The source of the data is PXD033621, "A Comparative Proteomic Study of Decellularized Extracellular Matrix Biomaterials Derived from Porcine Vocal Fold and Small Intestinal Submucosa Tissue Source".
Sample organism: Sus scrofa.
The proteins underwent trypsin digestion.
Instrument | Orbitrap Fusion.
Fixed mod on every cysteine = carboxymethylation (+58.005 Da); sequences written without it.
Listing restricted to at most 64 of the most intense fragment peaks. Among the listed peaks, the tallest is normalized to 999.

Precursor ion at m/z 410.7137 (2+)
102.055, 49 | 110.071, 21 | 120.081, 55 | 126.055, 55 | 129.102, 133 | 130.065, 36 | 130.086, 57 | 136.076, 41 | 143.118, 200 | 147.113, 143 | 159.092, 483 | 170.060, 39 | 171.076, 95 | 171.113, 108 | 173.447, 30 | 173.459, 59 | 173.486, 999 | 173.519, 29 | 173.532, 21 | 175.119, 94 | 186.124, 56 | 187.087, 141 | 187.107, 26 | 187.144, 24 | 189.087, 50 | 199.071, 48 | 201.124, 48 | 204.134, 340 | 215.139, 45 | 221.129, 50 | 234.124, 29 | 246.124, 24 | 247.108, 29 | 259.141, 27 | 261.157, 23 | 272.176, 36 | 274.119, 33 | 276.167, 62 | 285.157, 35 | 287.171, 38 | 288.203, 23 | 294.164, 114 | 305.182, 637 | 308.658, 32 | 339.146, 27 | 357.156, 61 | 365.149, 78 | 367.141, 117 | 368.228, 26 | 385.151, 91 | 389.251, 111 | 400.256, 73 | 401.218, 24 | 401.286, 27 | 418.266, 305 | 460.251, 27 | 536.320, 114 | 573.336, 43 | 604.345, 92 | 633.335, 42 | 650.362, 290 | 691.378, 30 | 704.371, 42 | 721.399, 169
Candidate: ESWLTGK
Estimated confidence: 0.99
Chemical formula: C37H57N9O12; Calculated mass: 819.4127 Da; Matched intensity: 46%; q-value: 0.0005; Neutral mass: 819.413 Da
Peak identities:
102.055, 49 [a1+] | 110.071, 21 [n/a] | 120.081, 55 [n/a] | 126.055, 55 [n/a] | 129.102, 133 [y1-H2O+] | 130.065, 36 [n/a] | 130.086, 57 [y1-NH3+] | 136.076, 41 [n/a] | 143.118, 200 [n/a] | 147.113, 143 [y1+] | 159.092, 483 [imm. W] | 170.060, 39 [n/a] | 171.076, 95 [n/a] | 171.113, 108 [n/a] | 173.447, 30 [n/a] | 173.459, 59 [n/a] | 173.486, 999 [n/a] | 173.519, 29 [n/a] | 173.532, 21 [n/a] | 175.119, 94 [n/a] | 186.124, 56 [y2-H2O+] | 187.087, 141 [n/a] | 187.107, 26 [y2-NH3+] | 187.144, 24 [internal-LT-CO] | 189.087, 50 [a2+] | 199.071, 48 [b2-H2O+] | 201.124, 48 [y4-NH3++] | 204.134, 340 [y2+] | 215.139, 45 [internal-LT] | 221.129, 50 [n/a] | 234.124, 29 [n/a] | 246.124, 24 [internal-SW-CO] | 247.108, 29 [n/a] | 259.141, 27 [n/a] | 261.157, 23 [n/a] | 272.176, 36 [n/a] | 274.119, 33 [internal-SW] | 276.167, 62 [n/a] | 285.157, 35 [n/a] | 287.171, 38 [y3-H2O+] | 288.203, 23 [n/a] | 294.164, 114 [y5-NH3++] | 305.182, 637 [y3+] | 308.658, 32 [n/a] | 339.146, 27 [n/a] | 357.156, 61 [n/a] | 365.149, 78 [n/a] | 367.141, 117 [n/a] | 368.228, 26 [n/a] | 385.151, 91 [b3-H2O+] | 389.251, 111 [n/a] | 400.256, 73 [y4-H2O+] | 401.218, 24 [internal-WLT] | 401.286, 27 [n/a] | 418.266, 305 [y4+] | 460.251, 27 [n/a] | 536.320, 114 [n/a] | 573.336, 43 [n/a] | 604.345, 92 [y5+] | 633.335, 42 [n/a] | 650.362, 290 [n/a] | 691.378, 30 [y6+] | 704.371, 42 [n/a] | 721.399, 169 [n/a]
Probable second peptide in the scan: VANFLTR, 2+, precursor 410.74. Ions: 171.113 = b2+, 175.119 = y1+, 276.167 = y2+, 285.157 = b3+, 389.251 = y3+, 536.320 = y4+, 650.362 = y5+, 721.399 = y6+